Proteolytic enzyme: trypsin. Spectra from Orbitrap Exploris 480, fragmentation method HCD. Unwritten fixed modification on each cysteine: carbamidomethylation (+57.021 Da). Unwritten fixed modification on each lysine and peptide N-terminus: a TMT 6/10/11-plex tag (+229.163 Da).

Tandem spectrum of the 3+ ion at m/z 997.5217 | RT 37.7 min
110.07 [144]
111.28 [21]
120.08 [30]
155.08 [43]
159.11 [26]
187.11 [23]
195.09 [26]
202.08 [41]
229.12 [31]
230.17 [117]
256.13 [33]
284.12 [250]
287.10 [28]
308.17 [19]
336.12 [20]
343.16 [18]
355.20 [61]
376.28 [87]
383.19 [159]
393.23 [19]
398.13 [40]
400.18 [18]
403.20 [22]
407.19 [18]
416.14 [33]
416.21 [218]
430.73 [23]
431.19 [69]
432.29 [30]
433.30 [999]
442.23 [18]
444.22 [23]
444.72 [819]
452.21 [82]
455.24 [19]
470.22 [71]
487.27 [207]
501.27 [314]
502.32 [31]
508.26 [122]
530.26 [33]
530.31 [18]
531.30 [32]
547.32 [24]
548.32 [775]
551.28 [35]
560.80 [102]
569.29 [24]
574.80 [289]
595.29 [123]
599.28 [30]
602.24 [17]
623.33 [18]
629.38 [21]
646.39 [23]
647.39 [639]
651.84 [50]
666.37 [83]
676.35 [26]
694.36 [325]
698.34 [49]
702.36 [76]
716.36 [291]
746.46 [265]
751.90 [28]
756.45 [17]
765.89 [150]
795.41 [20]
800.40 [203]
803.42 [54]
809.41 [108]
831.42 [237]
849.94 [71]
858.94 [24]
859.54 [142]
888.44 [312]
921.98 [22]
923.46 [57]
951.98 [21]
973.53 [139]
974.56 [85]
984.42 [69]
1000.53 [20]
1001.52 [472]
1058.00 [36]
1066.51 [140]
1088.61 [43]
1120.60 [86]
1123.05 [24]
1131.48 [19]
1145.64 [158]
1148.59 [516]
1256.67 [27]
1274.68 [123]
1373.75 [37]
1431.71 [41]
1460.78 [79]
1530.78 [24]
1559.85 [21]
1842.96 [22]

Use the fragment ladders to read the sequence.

The precursor's neutral mass is 2989.543 Da, given m/z 997.5217 and charge 3+.

y series, C-terminal end first, starting from the mass of water plus a proton (19.018):
y1 376.28: +357.26 = K(+229.16)
y2 433.30: +57.02 = G
y3 548.32: +115.02 = possibly D
y4 647.39: +99.07 = V
y5 746.46: +99.07 = V
y6 859.54: +113.08 = L/I
y7 974.56: +115.02 = D
y8 1088.61: +114.05 = N
y9 1145.64: +57.03 = G
y10 1274.68: +129.04 = E
y11 1373.75: +99.07 = V
y12 1460.78: +87.03 = S
y13 1559.85: +99.07 = V
y ion 1842.96: +283.11 = residues left unassigned
MH+ minus the last y ion: 1147.59 = residues left unassigned

The b-ion series, read from the N-terminus, with a start of 1.007 (one proton):
b1 393.23: +392.22 = Y with the terminal +229.16
b2 508.26: +115.03 = D
b3 595.29: +87.03 = S
b4 694.36: +99.07 = V
b5 831.42: +137.06 = H
b6 888.44: +57.02 = G
b7 1001.52: +113.08 = L/I
b8 1148.59: +147.07 = F
b ion 1431.71: +283.12 = a gap, perhaps P + W
b ion 1530.78: +99.07 = V

Result: YDSVHGLF[283.12 Da]VSVEGNDLVV[115.02 Da]GK, incomplete where a mass is shown. L is written for L/I.

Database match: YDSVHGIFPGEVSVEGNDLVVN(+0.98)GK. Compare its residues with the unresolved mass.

283.12 Da is PGE, whose residues add up to 283.117.
115.02 Da is N(+0.98), whose residues add up to 115.027.
Its calculated mass is 2989.544 Da, and the precursor gives 2989.543.

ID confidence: 0.99
Ion assignments: 110.07 -> H immonium, 120.08 -> F immonium, 155.08 -> int(PG), 159.11 -> int(SV-CO), 187.11 -> int(SV), 195.09 -> int(HG), 229.12 -> int(EV), 230.17 -> intact tag, 284.12 -> int(PGE), 287.10 -> int(GND), 308.17 -> int(HGI), 343.16 -> int(NDL), 376.28 -> y1, 383.19 -> int(PGEV), 393.23 -> b1, 400.18 -> int(VEGN), 416.14 -> int(EGND), 416.21 -> b5^2+, 431.19 -> int(FPGE), 433.30 -> y2, 442.23 -> int(NDLV), 444.72 -> b6^2+, 455.24 -> int(HGIF), 470.22 -> int(PGEVS), 501.27 -> b7^2+, 508.26 -> b2, 530.31 -> y3-H2O, 531.30 -> y3-NH3, 548.32 -> y3, 569.29 -> int(PGEVSV), 574.80 -> b8^2+, 595.29 -> b3, 623.33 -> b9^2+, 629.38 -> y4-H2O, 647.39 -> y4, 651.84 -> b10^2+, 666.37 -> a4, 676.35 -> b4-H2O, 694.36 -> b4, 716.36 -> b11^2+, 746.46 -> y5, 765.89 -> b12^2+, 800.40 -> b13-H2O^2+, 803.42 -> a5, 809.41 -> b13^2+, 831.42 -> b5, 849.94 -> b14-H2O^2+, 858.94 -> b14^2+, 859.54 -> y6, 888.44 -> b6, 921.98 -> y16^2+, 923.46 -> b15^2+, 951.98 -> b16^2+, 973.53 -> a7, 974.56 -> y7, 1001.52 -> b7, 1058.00 -> b18-NH3^2+, 1066.51 -> b18^2+, 1088.61 -> y8, 1120.60 -> a8, 1123.05 -> b19^2+, 1145.64 -> y9, 1148.59 -> b8, 1256.67 -> y10-H2O, 1274.68 -> y10, 1373.75 -> y11, 1431.71 -> b11, 1460.78 -> y12, 1530.78 -> b12, 1559.85 -> y13, 1842.96 -> y16